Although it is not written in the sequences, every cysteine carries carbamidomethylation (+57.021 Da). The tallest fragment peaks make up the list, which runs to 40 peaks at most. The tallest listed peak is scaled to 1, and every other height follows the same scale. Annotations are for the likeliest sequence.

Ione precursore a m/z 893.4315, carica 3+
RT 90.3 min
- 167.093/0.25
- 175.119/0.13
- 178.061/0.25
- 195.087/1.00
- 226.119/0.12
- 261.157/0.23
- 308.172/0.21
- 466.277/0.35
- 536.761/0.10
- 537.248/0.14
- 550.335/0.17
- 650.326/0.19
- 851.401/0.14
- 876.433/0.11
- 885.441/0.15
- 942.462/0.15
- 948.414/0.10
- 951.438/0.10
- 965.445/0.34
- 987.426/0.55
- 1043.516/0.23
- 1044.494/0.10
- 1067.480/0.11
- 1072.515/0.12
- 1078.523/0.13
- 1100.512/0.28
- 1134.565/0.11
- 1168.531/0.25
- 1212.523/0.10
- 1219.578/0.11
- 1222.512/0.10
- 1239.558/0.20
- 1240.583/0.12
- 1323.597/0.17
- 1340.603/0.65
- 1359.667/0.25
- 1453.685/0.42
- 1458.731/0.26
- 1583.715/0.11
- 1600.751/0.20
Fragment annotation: 261.16 -> y2, 1067.48 -> y9, 1168.53 -> y10, 1239.56 -> y11, 1340.60 -> y12, 1453.69 -> y13, 1600.75 -> y14, 195.09 -> b2, 308.17 -> b3, 537.25 -> b5, 650.33 -> b6, 851.40 -> b8, 965.45 -> b9, 1078.52 -> b10, 1222.51 -> y11-NH3, 1323.60 -> y12-NH3, 1583.72 -> y14-NH3, 948.41 -> b9-NH3, 167.09 -> a2
Peptide: GHLDNISNNLFLTATNAENNELNK + a sodium ion in place of a proton (+21.982 Da) (site open)
Confidence: 90%
Protein: aconitate hydratase (g.37025, A0A1B6G2I2)

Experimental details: Spermatostyles microdissected from seminal vesicles, sperm removed, solubilised in Laemmli buffer, separated by SDS-PAGE into 4 slices, in-gel trypsin digestion; nanoLC C18 90 min gradient on Orbitrap Fusion Lumos, data-dependent top-20 CID MS/MS. The sample: organism: Cuerna striata; material: spermatostyles (pooled from several males); extract: SDS-PAGE gel slice, in-gel tryptic digest; fraction: gel slice 2. The proteins were cleaved with trypsin. Tandem mass spectra were obtained on Orbitrap Fusion Lumos.